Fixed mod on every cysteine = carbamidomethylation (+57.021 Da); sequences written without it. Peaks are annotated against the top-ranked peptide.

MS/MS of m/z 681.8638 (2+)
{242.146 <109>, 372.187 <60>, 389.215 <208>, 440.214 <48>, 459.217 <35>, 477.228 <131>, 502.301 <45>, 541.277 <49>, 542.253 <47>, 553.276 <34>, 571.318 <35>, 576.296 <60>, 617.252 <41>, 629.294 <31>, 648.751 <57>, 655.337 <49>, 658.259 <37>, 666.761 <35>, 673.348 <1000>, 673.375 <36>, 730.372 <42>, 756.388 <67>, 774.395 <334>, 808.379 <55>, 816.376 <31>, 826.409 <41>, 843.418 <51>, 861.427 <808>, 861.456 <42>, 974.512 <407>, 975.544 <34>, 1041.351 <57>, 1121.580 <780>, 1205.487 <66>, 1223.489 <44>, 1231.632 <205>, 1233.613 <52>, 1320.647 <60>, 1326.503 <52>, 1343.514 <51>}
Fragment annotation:
242.146 → b2
372.187 → b3-NH3
389.215 → b3
440.214 → internal-PVGGE
459.217 → y5-H2O
477.228 → y5
502.301 → b4
571.318 → b5-H2O
576.296 → y6
655.337 → y7-H2O
673.348 → y7
756.388 → y8-H2O
774.395 → y8
843.418 → y9-H2O
861.427 → y9
974.512 → y10
1121.580 → y11
1231.632 → y12-H2O
Candidate sequences: {"LQFLSTPVGGESK": "99%"}
Elemental formula: C61H99N15O20
Error: -4.4 ppm
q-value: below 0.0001

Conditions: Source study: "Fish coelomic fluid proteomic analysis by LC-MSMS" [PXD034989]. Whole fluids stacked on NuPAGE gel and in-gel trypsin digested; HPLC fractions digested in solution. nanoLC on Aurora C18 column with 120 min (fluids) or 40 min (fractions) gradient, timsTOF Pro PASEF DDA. The peptides come from proteins digested with trypsin. Note that the instrument was timsTOF Pro.